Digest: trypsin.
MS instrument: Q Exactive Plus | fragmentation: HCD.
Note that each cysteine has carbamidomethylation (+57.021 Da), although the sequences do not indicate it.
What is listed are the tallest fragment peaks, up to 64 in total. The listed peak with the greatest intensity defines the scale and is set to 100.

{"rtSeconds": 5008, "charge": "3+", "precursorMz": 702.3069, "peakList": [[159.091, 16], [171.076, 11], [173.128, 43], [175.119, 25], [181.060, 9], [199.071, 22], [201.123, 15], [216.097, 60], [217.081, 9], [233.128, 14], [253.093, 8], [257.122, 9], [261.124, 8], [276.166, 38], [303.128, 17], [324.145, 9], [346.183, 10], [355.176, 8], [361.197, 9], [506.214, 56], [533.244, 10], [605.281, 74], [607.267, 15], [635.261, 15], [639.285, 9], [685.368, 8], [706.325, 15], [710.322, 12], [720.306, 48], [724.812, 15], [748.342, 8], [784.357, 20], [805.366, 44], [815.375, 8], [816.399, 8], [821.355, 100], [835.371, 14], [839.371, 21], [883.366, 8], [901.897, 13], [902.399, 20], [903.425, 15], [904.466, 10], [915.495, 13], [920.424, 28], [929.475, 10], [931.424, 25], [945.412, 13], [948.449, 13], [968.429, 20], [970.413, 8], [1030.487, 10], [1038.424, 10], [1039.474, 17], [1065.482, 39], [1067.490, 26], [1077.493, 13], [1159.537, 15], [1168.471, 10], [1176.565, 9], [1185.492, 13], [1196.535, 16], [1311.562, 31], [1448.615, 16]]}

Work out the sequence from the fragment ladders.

The precursor at m/z 702.3069 with charge 3+ has a neutral mass of 2103.899 Da.

In the y series, reading runs from the C-terminus and begins at water plus a proton (19.018):
y1 175.119: +156.101 = R
y3 346.183: +171.064 = perhaps G + N (order unknown)
y4 506.214: +160.031 = C(+57.02)
y5 605.281: +99.067 = V
y6 720.306: +115.025 = D
y7 821.355: +101.049 = T
y8 920.424: +99.069 = V
y9 1067.490: +147.066 = F
y10 1196.535: +129.045 = E
y11 1311.562: +115.027 = D
y12 1448.615: +137.053 = H
The gap from the last y ion to the whole peptide (MH+) is 656.29, which corresponds to an unread stretch

b ions, from the N-terminus, starting at a proton (1.007):
b2 216.097: +215.090 = perhaps N + T, or Q + S (order unknown)
b3 303.128: +87.031 = S
b ion 1038.424: +735.296 = an unread stretch
b ion 1185.492: +147.068 = F

From b 303.128, y 1448.615 and the neutral mass: 354.17 = an unread stretch

Together the steps give <215.090>S<354.17>HDEFVTDVC<171.064>R, with each open stretch written as its mass.

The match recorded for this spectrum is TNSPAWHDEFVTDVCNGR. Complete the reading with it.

The gap of 215.090 is TN, calculated 215.091.
The gap of 354.17 is PAW, calculated 354.169.
The gap of 171.064 is NG, calculated 171.064.
The whole peptide comes to 2103.907 Da, against 2103.899 measured.

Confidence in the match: 99%
Matched peaks: 159.09 (immonium W) | 173.13 (int(VT-CO)) | 175.12 (y1) | 199.07 (b2-NH3) | 201.12 (int(VT)) | 216.10 (b2) | 217.08 (int(TD)) | 253.09 (int(HD)) | 303.13 (b3) | 324.15 (int(WH)) | 346.18 (y3) | 355.18 (int(PAW)) | 506.21 (y4) | 605.28 (y5) | 639.29 (b6-H2O) | 720.31 (y6) | 724.81 (y12²⁺) | 821.36 (y7) | 901.90 (y15²⁺) | 902.40 (y15²⁺ M+1) | 920.42 (y8) | 945.41 (y16²⁺) | 1038.42 (b9) | 1067.49 (y9) | 1168.47 (b10-NH3) | 1185.49 (b10) | 1196.54 (y10) | 1311.56 (y11) | 1448.62 (y12)